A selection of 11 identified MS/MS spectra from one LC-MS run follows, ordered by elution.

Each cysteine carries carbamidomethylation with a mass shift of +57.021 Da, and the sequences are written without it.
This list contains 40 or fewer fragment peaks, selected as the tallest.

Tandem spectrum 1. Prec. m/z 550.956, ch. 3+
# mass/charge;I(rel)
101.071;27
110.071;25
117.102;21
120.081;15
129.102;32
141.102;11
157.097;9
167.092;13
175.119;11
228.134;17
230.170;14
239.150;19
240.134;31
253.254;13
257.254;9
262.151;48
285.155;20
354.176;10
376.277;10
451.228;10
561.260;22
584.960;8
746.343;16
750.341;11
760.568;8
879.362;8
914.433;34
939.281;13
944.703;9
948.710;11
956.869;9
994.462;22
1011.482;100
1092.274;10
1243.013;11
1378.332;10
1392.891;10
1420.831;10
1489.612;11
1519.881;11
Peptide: VQGVQKPPAGQPSDSR (0.99)
Peak identities: y_1 = 175.119, y_2 = 262.151, y_5 = 561.260, y_7 = 746.343, y_9 = 914.433, y_10 = 1011.482, b_2 = 228.134, b_3 = 285.155, y_10-NH3 = 994.462, int GV-CO = 129.102, int GV = 157.097, int PAGQ = 354.176, int PPAGQ = 451.228, Q immonium = 101.071

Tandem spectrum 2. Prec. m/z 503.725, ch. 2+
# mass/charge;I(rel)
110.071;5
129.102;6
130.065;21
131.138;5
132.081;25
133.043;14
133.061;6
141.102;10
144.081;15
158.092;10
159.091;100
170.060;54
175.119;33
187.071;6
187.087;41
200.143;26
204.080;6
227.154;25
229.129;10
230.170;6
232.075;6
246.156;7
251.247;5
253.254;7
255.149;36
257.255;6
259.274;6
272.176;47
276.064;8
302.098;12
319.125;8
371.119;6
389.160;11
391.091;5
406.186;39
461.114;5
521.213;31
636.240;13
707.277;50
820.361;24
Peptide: WIADDCAR (0.99)
Peak identities: y_1 = 175.119, y_2 = 246.156, y_3 = 406.186, y_4 = 521.213, y_5 = 636.240, y_6 = 707.277, y_7 = 820.361, y_1-NH3 = 158.092, y_2-NH3 = 229.129, y_3-NH3 = 389.160, a_2 = 272.176, int AD = 187.071, int CA-CO = 204.080, int CA = 232.075, int DC = 276.064, int ADD = 302.098, int DDC = 391.091, C(cam) immonium = 133.043, W immonium = 159.091

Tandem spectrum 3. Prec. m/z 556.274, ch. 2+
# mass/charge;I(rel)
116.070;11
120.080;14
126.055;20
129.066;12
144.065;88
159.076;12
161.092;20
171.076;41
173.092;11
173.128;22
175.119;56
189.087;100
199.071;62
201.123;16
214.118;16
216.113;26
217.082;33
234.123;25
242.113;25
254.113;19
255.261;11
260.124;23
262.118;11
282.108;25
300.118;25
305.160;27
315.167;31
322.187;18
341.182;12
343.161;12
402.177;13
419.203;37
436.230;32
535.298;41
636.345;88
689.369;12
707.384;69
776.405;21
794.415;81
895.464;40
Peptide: DTTSATVNFR (0.99)
Peak identities: y_1 = 175.119, y_2 = 322.187, y_3 = 436.230, y_4 = 535.298, y_5 = 636.345, y_6 = 707.384, y_7 = 794.415, y_8 = 895.464, b_2 = 217.082, y_2-NH3 = 305.160, y_3-NH3 = 419.203, y_6-H2O = 689.369, y_7-H2O = 776.405, b_2-H2O = 199.071, b_3-H2O = 300.118, a_2 = 189.087, int SA = 159.076, int AT = 173.092, int TV-CO = 173.128, int TV = 201.123, int VN = 214.118, int NF-CO = 234.123, int TSA-H2O = 242.113, int TSA = 260.124, int NF = 262.118, int TVN = 315.167, F immonium = 120.080

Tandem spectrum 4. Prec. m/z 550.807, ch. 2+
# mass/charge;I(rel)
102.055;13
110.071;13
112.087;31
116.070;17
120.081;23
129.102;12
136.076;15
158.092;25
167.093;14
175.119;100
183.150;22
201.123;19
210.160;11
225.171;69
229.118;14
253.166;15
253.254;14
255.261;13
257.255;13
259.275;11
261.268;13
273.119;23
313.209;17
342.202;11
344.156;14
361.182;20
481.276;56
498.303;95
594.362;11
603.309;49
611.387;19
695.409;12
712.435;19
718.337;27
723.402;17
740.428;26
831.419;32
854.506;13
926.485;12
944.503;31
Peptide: RLLDLEADR (0.99)
Peak identities: y_1 = 175.119, y_3 = 361.182, y_5 = 603.309, y_6 = 718.337, y_7 = 831.419, y_8 = 944.503, b_4 = 498.303, b_5 = 611.387, b_6 = 740.428, b_8 = 926.485, y_1-NH3 = 158.092, y_2-NH3 = 273.119, y_3-NH3 = 344.156, b_2-NH3 = 253.166, b_4-NH3 = 481.276, b_5-NH3 = 594.362, b_6-NH3 = 723.402, a_6 = 712.435, int LD-CO = 201.123, int LD = 229.118, int LLD = 342.202, E immonium = 102.055, R-NH3 immonium = 112.087

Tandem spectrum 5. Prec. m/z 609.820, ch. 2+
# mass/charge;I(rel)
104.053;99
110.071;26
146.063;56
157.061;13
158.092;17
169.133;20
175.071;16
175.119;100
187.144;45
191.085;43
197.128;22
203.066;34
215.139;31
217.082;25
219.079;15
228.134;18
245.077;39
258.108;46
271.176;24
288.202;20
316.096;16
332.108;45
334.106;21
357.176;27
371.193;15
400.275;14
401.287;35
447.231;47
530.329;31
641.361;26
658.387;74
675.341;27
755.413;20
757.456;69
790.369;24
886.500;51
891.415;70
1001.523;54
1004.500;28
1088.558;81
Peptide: LTITDLDGSQR (0.99)
Peak identities: y_1 = 175.119, y_4 = 447.231, y_6 = 675.341, y_7 = 790.369, y_8 = 891.415, y_9 = 1004.500, b_2 = 215.139, y_1-NH3 = 158.092, b_2-H2O = 197.128, a_2 = 187.144

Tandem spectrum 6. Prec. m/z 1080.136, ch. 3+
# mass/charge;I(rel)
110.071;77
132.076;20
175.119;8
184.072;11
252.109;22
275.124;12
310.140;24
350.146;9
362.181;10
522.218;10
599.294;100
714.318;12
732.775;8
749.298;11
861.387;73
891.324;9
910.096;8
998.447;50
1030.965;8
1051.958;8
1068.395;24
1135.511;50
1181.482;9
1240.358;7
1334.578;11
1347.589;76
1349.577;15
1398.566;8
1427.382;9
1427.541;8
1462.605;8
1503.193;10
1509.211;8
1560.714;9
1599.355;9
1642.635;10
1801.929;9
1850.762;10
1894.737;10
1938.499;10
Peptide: NQDNEDTHNINSVTPPDPDHHFDGYFGR (0.90)
Peak identities: y_1 = 175.119, y_5 = 599.294, y_6 = 714.318, y_7 = 861.387, y_8 = 998.447, y_9 = 1135.511, y_11 = 1347.589, y_12 = 1462.605, b_9 = 1068.395, b_10 = 1181.482, y_3-NH3 = 362.181, int HN = 252.109, int HH = 275.124, int PPD = 310.140, int PDH = 350.146, int PPDPD = 522.218, int PDHHFD = 749.298, H immonium = 110.071

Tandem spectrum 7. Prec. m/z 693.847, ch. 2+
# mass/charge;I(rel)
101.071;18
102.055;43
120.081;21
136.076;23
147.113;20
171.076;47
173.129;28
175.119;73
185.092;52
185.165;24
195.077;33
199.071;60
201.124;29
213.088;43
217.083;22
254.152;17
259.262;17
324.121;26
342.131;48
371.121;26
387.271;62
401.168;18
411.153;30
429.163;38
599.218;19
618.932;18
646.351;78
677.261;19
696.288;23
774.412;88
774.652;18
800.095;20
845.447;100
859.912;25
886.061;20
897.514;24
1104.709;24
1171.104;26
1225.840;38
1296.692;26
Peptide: [Gln->pyro-Glu]-QTESLAQGSDVIR (0.99)
Peak identities: y_1 = 175.119, y_3 = 387.271, y_6 = 646.351, y_7 = 774.412, y_8 = 845.447, b_2 = 213.088, b_3 = 342.131, b_4 = 429.163, b_2-H2O = 195.077, b_3-H2O = 324.121, b_4-H2O = 411.153, a_2 = 185.092, a_4 = 401.168, int SL-CO = 173.129, int ES-H2O = 199.071, int SL = 201.124, int ES = 217.083, Q immonium = 101.071, E immonium = 102.055

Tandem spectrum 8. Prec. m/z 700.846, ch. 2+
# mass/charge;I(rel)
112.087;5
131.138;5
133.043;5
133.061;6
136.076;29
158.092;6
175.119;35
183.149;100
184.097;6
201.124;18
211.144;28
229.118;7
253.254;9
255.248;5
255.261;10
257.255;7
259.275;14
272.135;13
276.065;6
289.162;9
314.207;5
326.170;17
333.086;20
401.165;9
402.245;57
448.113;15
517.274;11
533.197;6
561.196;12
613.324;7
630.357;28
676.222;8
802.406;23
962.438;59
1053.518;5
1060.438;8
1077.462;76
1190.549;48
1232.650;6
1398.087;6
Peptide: LPIDCGDIDINR (0.99)
Peak identities: y_1 = 175.119, y_2 = 289.162, y_3 = 402.245, y_4 = 517.274, y_5 = 630.357, y_7 = 802.406, y_8 = 962.438, y_9 = 1077.462, y_10 = 1190.549, b_2 = 211.144, y_1-NH3 = 158.092, y_2-NH3 = 272.135, y_5-NH3 = 613.324, y_9-NH3 = 1060.438, a_2 = 183.149, int ID-CO = 201.124, int ID = 229.118, int DC = 276.065, int PID = 326.170, int DCG = 333.086, int GDID = 401.165, int DCGD = 448.113, R-NH3 immonium = 112.087, C(cam) immonium = 133.043

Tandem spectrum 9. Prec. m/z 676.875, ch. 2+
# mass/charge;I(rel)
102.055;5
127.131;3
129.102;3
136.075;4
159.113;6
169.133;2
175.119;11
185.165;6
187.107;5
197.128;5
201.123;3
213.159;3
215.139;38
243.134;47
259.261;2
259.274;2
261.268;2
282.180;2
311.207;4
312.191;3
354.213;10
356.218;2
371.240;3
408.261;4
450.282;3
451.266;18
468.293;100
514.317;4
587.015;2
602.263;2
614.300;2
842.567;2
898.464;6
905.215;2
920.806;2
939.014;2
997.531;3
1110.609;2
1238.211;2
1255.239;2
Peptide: LEIVSVEDPPVR (0.99)
Peak identities: y_1 = 175.119, y_3 = 371.240, y_4 = 468.293, y_8 = 898.464, y_9 = 997.531, y_10 = 1110.609, b_2 = 243.134, b_3 = 356.218, y_3-NH3 = 354.213, y_4-H2O = 450.282, y_4-NH3 = 451.266, a_2 = 215.139, int VS-CO = 159.113, int PV-CO = 169.133, int IV-CO = 185.165, int VS = 187.107, int PV = 197.128, int IV = 213.159, E immonium = 102.055

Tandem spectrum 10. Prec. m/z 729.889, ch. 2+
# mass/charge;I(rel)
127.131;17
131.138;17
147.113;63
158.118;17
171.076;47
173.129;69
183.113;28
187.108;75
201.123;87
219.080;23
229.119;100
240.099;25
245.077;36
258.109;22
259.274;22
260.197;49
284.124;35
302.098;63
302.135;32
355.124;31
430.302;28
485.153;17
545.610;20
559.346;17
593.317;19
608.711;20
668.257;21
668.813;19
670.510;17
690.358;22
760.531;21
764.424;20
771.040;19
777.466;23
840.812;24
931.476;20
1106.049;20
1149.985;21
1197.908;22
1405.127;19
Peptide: IDVSLEQDEGILK (0.99)
Peak identities: y_1 = 147.113, y_2 = 260.197, y_4 = 430.302, y_5 = 559.346, y_8 = 931.476, b_2 = 229.119, a_2 = 201.123, int DVS-H2O = 284.124, int DEG = 302.098, int DVS = 302.135

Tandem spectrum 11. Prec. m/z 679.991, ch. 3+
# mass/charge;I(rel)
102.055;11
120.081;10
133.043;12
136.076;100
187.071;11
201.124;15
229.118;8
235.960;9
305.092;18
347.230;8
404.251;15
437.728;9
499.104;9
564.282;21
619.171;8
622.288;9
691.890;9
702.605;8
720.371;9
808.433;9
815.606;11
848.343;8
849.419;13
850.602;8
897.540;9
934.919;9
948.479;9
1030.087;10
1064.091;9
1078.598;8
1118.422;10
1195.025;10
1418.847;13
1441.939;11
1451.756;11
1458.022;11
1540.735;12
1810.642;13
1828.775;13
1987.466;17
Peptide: ADNDQGNVYLVEGVCGSLK (0.90)
Peak identities: y_3 = 347.230, y_4 = 404.251, y_5 = 564.282, y_7 = 720.371, y_8 = 849.419, y_9 = 948.479, b_2 = 187.071, int CGS = 305.092, E immonium = 102.055, C(cam) immonium = 133.043, Y immonium = 136.076

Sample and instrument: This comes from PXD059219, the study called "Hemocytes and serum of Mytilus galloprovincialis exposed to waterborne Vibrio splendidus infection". Taxonomy: Mytilus galloprovincialis. Conditions of this sample: run type: fraction series; material: hemocytes; tmt mix: 5 control and 5 Vibrio splendidus infected pools; fraction: high pH fraction 1. Digestion enzyme: trypsin. Instrument for these spectra: LTQ Orbitrap Elite.